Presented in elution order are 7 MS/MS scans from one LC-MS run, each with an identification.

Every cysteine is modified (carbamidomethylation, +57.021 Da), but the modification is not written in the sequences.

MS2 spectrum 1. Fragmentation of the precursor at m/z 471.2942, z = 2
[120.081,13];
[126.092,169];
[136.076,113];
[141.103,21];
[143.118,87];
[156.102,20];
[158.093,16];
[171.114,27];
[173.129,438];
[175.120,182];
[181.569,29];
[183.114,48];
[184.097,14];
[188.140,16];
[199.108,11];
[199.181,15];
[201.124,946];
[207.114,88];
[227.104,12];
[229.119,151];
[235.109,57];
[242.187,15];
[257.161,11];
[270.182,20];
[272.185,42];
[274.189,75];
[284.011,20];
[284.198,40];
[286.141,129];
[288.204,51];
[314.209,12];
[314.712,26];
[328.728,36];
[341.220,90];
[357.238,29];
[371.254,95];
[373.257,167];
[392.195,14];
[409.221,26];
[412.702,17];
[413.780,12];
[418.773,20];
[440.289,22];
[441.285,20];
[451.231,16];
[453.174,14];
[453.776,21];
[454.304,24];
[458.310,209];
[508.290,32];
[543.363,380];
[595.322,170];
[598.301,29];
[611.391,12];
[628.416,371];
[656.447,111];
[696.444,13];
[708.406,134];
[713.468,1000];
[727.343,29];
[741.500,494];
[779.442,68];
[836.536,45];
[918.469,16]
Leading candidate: DLGLK[+42.0106]VVR
ID confidence: 0.99
Order not fixed by the main ion series: none
Assigned peaks:
[120.081,13] <unknown>;
[126.092,169] <immonium K(ac)-NH3>;
[136.076,113] <unknown>;
[141.103,21] <unknown>;
[143.118,87] <immonium K(ac)>;
[156.102,20] <unknown>;
[158.093,16] <y1-NH3>;
[171.114,27] <internal LG>;
[173.129,438] <unknown>;
[175.120,182] <y1>;
[181.569,29] <unknown>;
[183.114,48] <unknown>;
[184.097,14] <unknown>;
[188.140,16] <unknown>;
[199.108,11] <unknown>;
[199.181,15] <unknown>;
[201.124,946] <a2>;
[207.114,88] <unknown>;
[227.104,12] <unknown>;
[229.119,151] <b2>;
[235.109,57] <unknown>;
[242.187,15] <internal K[+42.0106]V-CO>;
[257.161,11] <y2-NH3>;
[270.182,20] <internal K[+42.0106]V>;
[272.185,42] <y4^2+>;
[274.189,75] <y2>;
[284.011,20] <unknown>;
[284.198,40] <internal LK[+42.0106]>;
[286.141,129] <b3>;
[288.204,51] <unknown>;
[314.209,12] <unknown>;
[314.712,26] <unknown>;
[328.728,36] <y5^2+>;
[341.220,90] <internal GLK[+42.0106]>;
[357.238,29] <y6^2+>;
[371.254,95] <unknown>;
[373.257,167] <y3>;
[392.195,14] <unknown>;
[409.221,26] <unknown>;
[412.702,17] <unknown>;
[413.780,12] <y7^2+>;
[418.773,20] <unknown>;
[440.289,22] <internal GLK[+42.0106]V>;
[441.285,20] <unknown>;
[451.231,16] <unknown>;
[453.174,14] <unknown>;
[453.776,21] <unknown>;
[454.304,24] <internal LGLK[+42.0106]>;
[458.310,209] <unknown>;
[508.290,32] <unknown>;
[543.363,380] <y4>;
[595.322,170] <unknown>;
[598.301,29] <unknown>;
[611.391,12] <unknown>;
[628.416,371] <unknown>;
[656.447,111] <y5>;
[696.444,13] <y6-NH3>;
[708.406,134] <unknown>;
[713.468,1000] <y6>;
[727.343,29] <unknown>;
[741.500,494] <unknown>;
[779.442,68] <unknown>;
[836.536,45] <unknown>;
[918.469,16] <unknown>
Likely co-fragmented peptide: YAISVSFR/2 at m/z 471.76, with b2 235.109, y3 409.221, y4 508.290, y5 595.322, y6 708.406, y7 779.442

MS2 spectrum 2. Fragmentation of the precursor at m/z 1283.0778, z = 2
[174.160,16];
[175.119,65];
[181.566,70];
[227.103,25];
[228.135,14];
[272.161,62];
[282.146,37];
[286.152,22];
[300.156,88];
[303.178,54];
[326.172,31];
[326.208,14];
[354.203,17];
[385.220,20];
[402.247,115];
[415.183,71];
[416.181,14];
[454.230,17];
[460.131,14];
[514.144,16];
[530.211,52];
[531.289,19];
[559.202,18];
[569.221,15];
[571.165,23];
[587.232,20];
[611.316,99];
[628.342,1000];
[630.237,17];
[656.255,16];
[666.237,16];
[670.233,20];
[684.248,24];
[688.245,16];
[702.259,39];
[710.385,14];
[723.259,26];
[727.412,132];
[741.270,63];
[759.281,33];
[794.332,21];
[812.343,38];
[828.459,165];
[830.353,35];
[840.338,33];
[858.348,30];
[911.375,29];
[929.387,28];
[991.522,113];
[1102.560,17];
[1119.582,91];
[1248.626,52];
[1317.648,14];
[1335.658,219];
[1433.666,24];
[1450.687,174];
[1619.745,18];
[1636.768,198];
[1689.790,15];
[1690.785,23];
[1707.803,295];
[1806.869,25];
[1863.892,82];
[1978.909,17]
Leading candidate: [+42.0106]-KEDDGDGVAWDSEQYTVPEVQR
ID confidence: 0.85
Alternative assignments: K[+42.0106]EDDGDGVAWDSEQYTVPEVQR - 0.10
Localization is not certain.
Order not fixed by the main ion series: K1-E2
Assigned peaks (best match):
[174.160,16] <unknown>;
[175.119,65] <y1>;
[181.566,70] <unknown>;
[227.103,25] <internal PE>;
[228.135,14] <internal VQ>;
[272.161,62] <a2>;
[282.146,37] <b2-H2O>;
[286.152,22] <y2-NH3>;
[300.156,88] <b2>;
[303.178,54] <y2>;
[326.172,31] <internal VPE>;
[326.208,14] <unknown>;
[354.203,17] <unknown>;
[385.220,20] <y3-NH3>;
[402.247,115] <y3>;
[415.183,71] <b3>;
[416.181,14] <unknown>;
[454.230,17] <internal PEVQ>;
[460.131,14] <unknown>;
[514.144,16] <unknown>;
[530.211,52] <b4>;
[531.289,19] <y4>;
[559.202,18] <unknown>;
[569.221,15] <b5-H2O>;
[571.165,23] <unknown>;
[587.232,20] <b5>;
[611.316,99] <y5-NH3>;
[628.342,1000] <y5>;
[630.237,17] <unknown>;
[656.255,16] <unknown>;
[666.237,16] <unknown>;
[670.233,20] <unknown>;
[684.248,24] <b6-H2O>;
[688.245,16] <unknown>;
[702.259,39] <b6>;
[710.385,14] <y6-NH3>;
[723.259,26] <unknown>;
[727.412,132] <y6>;
[741.270,63] <b7-H2O>;
[759.281,33] <b7>;
[794.332,21] <unknown>;
[812.343,38] <unknown>;
[828.459,165] <y7>;
[830.353,35] <a8>;
[840.338,33] <b8-H2O>;
[858.348,30] <b8>;
[911.375,29] <b9-H2O>;
[929.387,28] <b9>;
[991.522,113] <y8>;
[1102.560,17] <y9-NH3>;
[1119.582,91] <y9>;
[1248.626,52] <y10>;
[1317.648,14] <y11-H2O>;
[1335.658,219] <y11>;
[1433.666,24] <y12-NH3>;
[1450.687,174] <y12>;
[1619.745,18] <y13-NH3>;
[1636.768,198] <y13>;
[1689.790,15] <y14-H2O>;
[1690.785,23] <y14-NH3>;
[1707.803,295] <y14>;
[1806.869,25] <y15>;
[1863.892,82] <y16>;
[1978.909,17] <y17>

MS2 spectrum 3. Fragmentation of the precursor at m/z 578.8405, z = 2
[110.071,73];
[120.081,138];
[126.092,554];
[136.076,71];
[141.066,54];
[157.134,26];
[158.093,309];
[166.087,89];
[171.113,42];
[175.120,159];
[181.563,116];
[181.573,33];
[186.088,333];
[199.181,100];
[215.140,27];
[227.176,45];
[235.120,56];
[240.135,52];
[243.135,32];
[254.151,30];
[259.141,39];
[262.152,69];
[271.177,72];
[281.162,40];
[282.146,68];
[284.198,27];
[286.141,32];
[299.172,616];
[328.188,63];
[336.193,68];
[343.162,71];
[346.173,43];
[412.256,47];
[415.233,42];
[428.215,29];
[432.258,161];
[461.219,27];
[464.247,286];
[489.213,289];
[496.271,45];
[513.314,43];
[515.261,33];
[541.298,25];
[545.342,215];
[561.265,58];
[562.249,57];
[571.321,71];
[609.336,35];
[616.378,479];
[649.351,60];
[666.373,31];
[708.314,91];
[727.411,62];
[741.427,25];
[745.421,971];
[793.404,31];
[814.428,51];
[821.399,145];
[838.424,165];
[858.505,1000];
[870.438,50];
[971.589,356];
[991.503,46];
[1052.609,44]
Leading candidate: NALLEAIK[+42.0106]SR
ID confidence: 0.99
Order not fixed by the main ion series: N1-A2
Assigned peaks:
[110.071,73] <unknown>;
[120.081,138] <unknown>;
[126.092,554] <immonium K(ac)-NH3>;
[136.076,71] <unknown>;
[141.066,54] <unknown>;
[157.134,26] <unknown>;
[158.093,309] <a2>;
[166.087,89] <unknown>;
[171.113,42] <unknown>;
[175.120,159] <y1>;
[181.563,116] <unknown>;
[181.573,33] <unknown>;
[186.088,333] <b2>;
[199.181,100] <internal LL-CO>;
[215.140,27] <internal LE-CO>;
[227.176,45] <internal LL>;
[235.120,56] <unknown>;
[240.135,52] <unknown>;
[243.135,32] <internal LE>;
[254.151,30] <unknown>;
[259.141,39] <unknown>;
[262.152,69] <y2>;
[271.177,72] <a3>;
[281.162,40] <b3-H2O>;
[282.146,68] <b3-NH3>;
[284.198,27] <internal IK[+42.0106]>;
[286.141,32] <unknown>;
[299.172,616] <b3>;
[328.188,63] <unknown>;
[336.193,68] <unknown>;
[343.162,71] <unknown>;
[346.173,43] <unknown>;
[412.256,47] <b4>;
[415.233,42] <y3-NH3>;
[428.215,29] <unknown>;
[432.258,161] <y3>;
[461.219,27] <unknown>;
[464.247,286] <unknown>;
[489.213,289] <unknown>;
[496.271,45] <unknown>;
[513.314,43] <unknown>;
[515.261,33] <unknown>;
[541.298,25] <b5>;
[545.342,215] <y4>;
[561.265,58] <unknown>;
[562.249,57] <unknown>;
[571.321,71] <unknown>;
[609.336,35] <unknown>;
[616.378,479] <y5>;
[649.351,60] <unknown>;
[666.373,31] <unknown>;
[708.314,91] <unknown>;
[727.411,62] <y6-H2O>;
[741.427,25] <unknown>;
[745.421,971] <y6>;
[793.404,31] <unknown>;
[814.428,51] <unknown>;
[821.399,145] <unknown>;
[838.424,165] <unknown>;
[858.505,1000] <y7>;
[870.438,50] <unknown>;
[971.589,356] <y8>;
[991.503,46] <unknown>;
[1052.609,44] <unknown>

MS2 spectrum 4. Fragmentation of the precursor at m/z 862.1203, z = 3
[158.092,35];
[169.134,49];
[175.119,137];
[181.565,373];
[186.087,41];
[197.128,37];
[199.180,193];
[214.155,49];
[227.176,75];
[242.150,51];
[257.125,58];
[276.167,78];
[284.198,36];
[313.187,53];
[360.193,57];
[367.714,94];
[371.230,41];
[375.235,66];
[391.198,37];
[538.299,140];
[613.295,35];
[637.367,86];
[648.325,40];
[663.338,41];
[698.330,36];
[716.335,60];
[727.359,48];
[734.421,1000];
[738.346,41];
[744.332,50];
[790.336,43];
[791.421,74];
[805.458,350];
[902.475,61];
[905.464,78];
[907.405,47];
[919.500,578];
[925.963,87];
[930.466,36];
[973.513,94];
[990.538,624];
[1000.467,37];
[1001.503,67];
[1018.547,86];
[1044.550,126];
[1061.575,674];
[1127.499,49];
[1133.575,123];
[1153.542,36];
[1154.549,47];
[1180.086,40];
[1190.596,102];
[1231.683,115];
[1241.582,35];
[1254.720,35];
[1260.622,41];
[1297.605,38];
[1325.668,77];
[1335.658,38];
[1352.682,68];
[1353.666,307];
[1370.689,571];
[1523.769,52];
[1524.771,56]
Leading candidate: LLGSPWHNIDGYK[+42.0106]AANAPVYVTR
ID confidence: 0.99
Order not fixed by the main ion series: P5-H7
Assigned peaks:
[158.092,35] <y1-NH3>;
[169.134,49] <internal PV-CO>;
[175.119,137] <y1>;
[181.565,373] <unknown>;
[186.087,41] <internal AN>;
[197.128,37] <internal PV>;
[199.180,193] <a2>;
[214.155,49] <internal K[+42.0106]A-CO>;
[227.176,75] <b2>;
[242.150,51] <internal K[+42.0106]A>;
[257.125,58] <internal AAN>;
[276.167,78] <y2>;
[284.198,36] <b3>;
[313.187,53] <internal K[+42.0106]AA>;
[360.193,57] <internal PVY>;
[367.714,94] <y6^2+>;
[371.230,41] <b4>;
[375.235,66] <y3>;
[391.198,37] <internal GYK[+42.0106]>;
[538.299,140] <y4>;
[613.295,35] <unknown>;
[637.367,86] <y5>;
[648.325,40] <internal PWHNI>;
[663.338,41] <unknown>;
[698.330,36] <unknown>;
[716.335,60] <unknown>;
[727.359,48] <unknown>;
[734.421,1000] <y6>;
[738.346,41] <unknown>;
[744.332,50] <unknown>;
[790.336,43] <unknown>;
[791.421,74] <b7>;
[805.458,350] <y7>;
[902.475,61] <y8-NH3>;
[905.464,78] <b8>;
[907.405,47] <unknown>;
[919.500,578] <y8>;
[925.963,87] <b17^2+>;
[930.466,36] <unknown>;
[973.513,94] <y9-NH3>;
[990.538,624] <y9>;
[1000.467,37] <unknown>;
[1001.503,67] <unknown>;
[1018.547,86] <b9>;
[1044.550,126] <y10-NH3>;
[1061.575,674] <y10>;
[1127.499,49] <unknown>;
[1133.575,123] <b10>;
[1153.542,36] <unknown>;
[1154.549,47] <unknown>;
[1180.086,40] <unknown>;
[1190.596,102] <b11>;
[1231.683,115] <y11>;
[1241.582,35] <unknown>;
[1254.720,35] <unknown>;
[1260.622,41] <unknown>;
[1297.605,38] <unknown>;
[1325.668,77] <a12>;
[1335.658,38] <b12-H2O>;
[1352.682,68] <unknown>;
[1353.666,307] <b12>;
[1370.689,571] <unknown>;
[1523.769,52] <b13>;
[1524.771,56] <b13 iso1>

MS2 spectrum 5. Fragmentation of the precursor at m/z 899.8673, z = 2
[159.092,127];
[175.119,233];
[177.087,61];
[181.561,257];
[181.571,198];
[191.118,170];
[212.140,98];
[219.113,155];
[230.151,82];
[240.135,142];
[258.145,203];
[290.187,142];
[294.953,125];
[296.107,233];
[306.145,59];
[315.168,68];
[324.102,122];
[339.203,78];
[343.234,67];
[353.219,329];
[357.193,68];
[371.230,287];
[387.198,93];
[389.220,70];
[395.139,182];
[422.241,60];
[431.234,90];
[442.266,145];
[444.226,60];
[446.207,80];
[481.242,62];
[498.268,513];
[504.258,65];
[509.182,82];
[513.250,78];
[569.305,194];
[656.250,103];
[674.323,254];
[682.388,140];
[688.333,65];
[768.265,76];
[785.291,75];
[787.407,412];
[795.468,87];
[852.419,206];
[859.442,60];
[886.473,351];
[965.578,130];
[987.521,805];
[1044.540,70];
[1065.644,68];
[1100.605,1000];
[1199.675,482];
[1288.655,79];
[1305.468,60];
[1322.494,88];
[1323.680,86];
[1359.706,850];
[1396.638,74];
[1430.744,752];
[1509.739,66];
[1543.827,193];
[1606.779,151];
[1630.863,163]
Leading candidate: CYANFECSSWK[+42.0106]FAS
ID confidence: 0.90
Order not fixed by the main ion series: C1-Y2, C7-W10, K11-F12, A13-S14
Assigned peaks:
[159.092,127] <immonium W>;
[175.119,233] <unknown>;
[177.087,61] <y2>;
[181.561,257] <unknown>;
[181.571,198] <unknown>;
[191.118,170] <unknown>;
[212.140,98] <unknown>;
[219.113,155] <unknown>;
[230.151,82] <unknown>;
[240.135,142] <unknown>;
[258.145,203] <unknown>;
[290.187,142] <unknown>;
[294.953,125] <unknown>;
[296.107,233] <a2>;
[306.145,59] <y3-H2O>;
[315.168,68] <unknown>;
[324.102,122] <b2>;
[339.203,78] <unknown>;
[343.234,67] <unknown>;
[353.219,329] <unknown>;
[357.193,68] <unknown>;
[371.230,287] <unknown>;
[387.198,93] <unknown>;
[389.220,70] <unknown>;
[395.139,182] <b3>;
[422.241,60] <unknown>;
[431.234,90] <unknown>;
[442.266,145] <unknown>;
[444.226,60] <unknown>;
[446.207,80] <unknown>;
[481.242,62] <unknown>;
[498.268,513] <unknown>;
[504.258,65] <unknown>;
[509.182,82] <b4>;
[513.250,78] <unknown>;
[569.305,194] <unknown>;
[656.250,103] <b5>;
[674.323,254] <unknown>;
[682.388,140] <unknown>;
[688.333,65] <unknown>;
[768.265,76] <b6-NH3>;
[785.291,75] <b6>;
[787.407,412] <unknown>;
[795.468,87] <unknown>;
[852.419,206] <unknown>;
[859.442,60] <unknown>;
[886.473,351] <unknown>;
[965.578,130] <unknown>;
[987.521,805] <unknown>;
[1044.540,70] <unknown>;
[1065.644,68] <unknown>;
[1100.605,1000] <unknown>;
[1199.675,482] <unknown>;
[1288.655,79] <unknown>;
[1305.468,60] <b10>;
[1322.494,88] <unknown>;
[1323.680,86] <unknown>;
[1359.706,850] <unknown>;
[1396.638,74] <unknown>;
[1430.744,752] <unknown>;
[1509.739,66] <unknown>;
[1543.827,193] <unknown>;
[1606.779,151] <unknown>;
[1630.863,163] <unknown>

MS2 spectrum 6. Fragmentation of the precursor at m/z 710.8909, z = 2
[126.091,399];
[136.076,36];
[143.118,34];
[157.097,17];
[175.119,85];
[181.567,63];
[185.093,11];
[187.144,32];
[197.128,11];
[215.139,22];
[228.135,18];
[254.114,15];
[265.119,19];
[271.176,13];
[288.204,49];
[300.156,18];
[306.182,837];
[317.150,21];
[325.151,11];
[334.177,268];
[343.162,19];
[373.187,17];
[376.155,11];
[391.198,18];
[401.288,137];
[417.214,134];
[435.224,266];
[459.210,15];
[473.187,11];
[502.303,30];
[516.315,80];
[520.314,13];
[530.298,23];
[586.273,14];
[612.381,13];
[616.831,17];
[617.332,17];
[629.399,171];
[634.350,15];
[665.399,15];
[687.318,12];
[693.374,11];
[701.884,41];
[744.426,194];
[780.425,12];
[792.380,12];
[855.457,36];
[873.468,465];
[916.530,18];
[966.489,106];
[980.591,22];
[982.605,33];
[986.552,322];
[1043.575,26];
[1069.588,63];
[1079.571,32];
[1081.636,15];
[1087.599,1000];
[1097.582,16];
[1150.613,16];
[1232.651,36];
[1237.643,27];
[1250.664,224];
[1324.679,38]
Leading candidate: K[+42.0106]YTIEDIDILR
ID confidence: 0.99
Order not fixed by the main ion series: none
Assigned peaks:
[126.091,399] <immonium K(ac)-NH3>;
[136.076,36] <immonium Y>;
[143.118,34] <a1>;
[157.097,17] <unknown>;
[175.119,85] <y1>;
[181.567,63] <unknown>;
[185.093,11] <unknown>;
[187.144,32] <internal TI-CO>;
[197.128,11] <internal TI-H2O>;
[215.139,22] <internal TI>;
[228.135,18] <unknown>;
[254.114,15] <unknown>;
[265.119,19] <internal YT>;
[271.176,13] <y2-NH3>;
[288.204,49] <y2>;
[300.156,18] <unknown>;
[306.182,837] <a2>;
[317.150,21] <b2-NH3>;
[325.151,11] <unknown>;
[334.177,268] <b2>;
[343.162,19] <unknown>;
[373.187,17] <unknown>;
[376.155,11] <unknown>;
[391.198,18] <unknown>;
[401.288,137] <y3>;
[417.214,134] <b3-H2O>;
[435.224,266] <b3>;
[459.210,15] <internal TIED>;
[473.187,11] <internal EDID>;
[502.303,30] <unknown>;
[516.315,80] <y4>;
[520.314,13] <unknown>;
[530.298,23] <b4-H2O>;
[586.273,14] <unknown>;
[612.381,13] <unknown>;
[616.831,17] <y10-H2O^2+>;
[617.332,17] <y10-H2O^2+ iso1>;
[629.399,171] <y5>;
[634.350,15] <unknown>;
[665.399,15] <unknown>;
[687.318,12] <unknown>;
[693.374,11] <unknown>;
[701.884,41] <precursor-H2O^2+>;
[744.426,194] <y6>;
[780.425,12] <unknown>;
[792.380,12] <b6>;
[855.457,36] <y7-H2O>;
[873.468,465] <y7>;
[916.530,18] <unknown>;
[966.489,106] <unknown>;
[980.591,22] <unknown>;
[982.605,33] <unknown>;
[986.552,322] <y8>;
[1043.575,26] <unknown>;
[1069.588,63] <y9-H2O>;
[1079.571,32] <unknown>;
[1081.636,15] <unknown>;
[1087.599,1000] <y9>;
[1097.582,16] <unknown>;
[1150.613,16] <unknown>;
[1232.651,36] <y10-H2O>;
[1237.643,27] <unknown>;
[1250.664,224] <y10>;
[1324.679,38] <unknown>

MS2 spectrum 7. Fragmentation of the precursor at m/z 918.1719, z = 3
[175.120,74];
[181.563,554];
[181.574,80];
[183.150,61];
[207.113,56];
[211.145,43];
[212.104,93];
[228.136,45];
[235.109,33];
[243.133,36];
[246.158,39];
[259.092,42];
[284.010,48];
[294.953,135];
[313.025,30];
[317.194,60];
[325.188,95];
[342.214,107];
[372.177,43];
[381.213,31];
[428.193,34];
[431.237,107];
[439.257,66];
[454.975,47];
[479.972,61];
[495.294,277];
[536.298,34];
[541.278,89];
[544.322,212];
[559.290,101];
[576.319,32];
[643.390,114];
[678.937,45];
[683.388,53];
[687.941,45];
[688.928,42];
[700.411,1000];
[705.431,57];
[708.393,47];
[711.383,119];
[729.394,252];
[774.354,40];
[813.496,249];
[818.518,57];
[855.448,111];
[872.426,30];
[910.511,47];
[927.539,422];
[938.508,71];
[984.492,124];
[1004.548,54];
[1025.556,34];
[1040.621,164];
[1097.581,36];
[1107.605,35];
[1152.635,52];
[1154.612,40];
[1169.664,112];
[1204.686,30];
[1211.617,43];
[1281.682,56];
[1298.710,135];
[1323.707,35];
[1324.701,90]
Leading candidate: SFPNLK[+42.0106]PLLDSSLEELNIGVLNAAR
ID confidence: 0.99
Order not fixed by the main ion series: S1-F2, P3-L5, P7-L13
Assigned peaks:
[175.120,74] <y1>;
[181.563,554] <unknown>;
[181.574,80] <unknown>;
[183.150,61] <internal PL-CO>;
[207.113,56] <a2>;
[211.145,43] <internal PL>;
[212.104,93] <internal PN>;
[228.136,45] <internal NL>;
[235.109,33] <b2>;
[243.133,36] <internal LE>;
[246.158,39] <y2>;
[259.092,42] <internal EE>;
[284.010,48] <unknown>;
[294.953,135] <unknown>;
[313.025,30] <unknown>;
[317.194,60] <y3>;
[325.188,95] <internal PNL>;
[342.214,107] <unknown>;
[372.177,43] <internal LEE>;
[381.213,31] <unknown>;
[428.193,34] <b4-H2O>;
[431.237,107] <y4>;
[439.257,66] <internal PLLD>;
[454.975,47] <unknown>;
[479.972,61] <unknown>;
[495.294,277] <internal PNLK[+42.0106]>;
[536.298,34] <unknown>;
[541.278,89] <b5-H2O>;
[544.322,212] <y5>;
[559.290,101] <b5>;
[576.319,32] <unknown>;
[643.390,114] <y6>;
[678.937,45] <unknown>;
[683.388,53] <y7-NH3>;
[687.941,45] <unknown>;
[688.928,42] <unknown>;
[700.411,1000] <y7>;
[705.431,57] <internal PNLK[+42.0106]PL>;
[708.393,47] <unknown>;
[711.383,119] <b6-H2O>;
[729.394,252] <b6>;
[774.354,40] <unknown>;
[813.496,249] <y8>;
[818.518,57] <unknown>;
[855.448,111] <unknown>;
[872.426,30] <unknown>;
[910.511,47] <y9-NH3>;
[927.539,422] <y9>;
[938.508,71] <unknown>;
[984.492,124] <unknown>;
[1004.548,54] <unknown>;
[1025.556,34] <unknown>;
[1040.621,164] <y10>;
[1097.581,36] <unknown>;
[1107.605,35] <unknown>;
[1152.635,52] <y11-NH3>;
[1154.612,40] <unknown>;
[1169.664,112] <y11>;
[1204.686,30] <unknown>;
[1211.617,43] <unknown>;
[1281.682,56] <y12-NH3>;
[1298.710,135] <y12>;
[1323.707,35] <b12-H2O>;
[1324.701,90] <unknown>

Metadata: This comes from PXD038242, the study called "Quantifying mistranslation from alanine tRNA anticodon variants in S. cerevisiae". Species sampled: Saccharomyces cerevisiae. The study measures how much alanine is wrongly incorporated into yeast proteins when cells express one of 57 alanine tRNAs with altered anticodons. Each strain carries a single-copy plasmid with one tRNA variant under doxycycline induction, and the proteome is analysed by LC-MS/MS to detect substitutions of the codon-specified amino acid by alanine. Bead-beating lysis, reduction/alkylation, LysC digestion (or Sulfo-NHS acetylation plus trypsin for Lys variants), C18 stage-tip desalting; C18 nanoLC 95-min gradient, Orbitrap Eclipse data-dependent HCD MS/MS. Sample conditions: material: cells; medium: medium lacking leucine and uracil. Enzyme used for proteolysis: trypsin. Fragment spectra were generated by HCD and measured on Orbitrap Eclipse.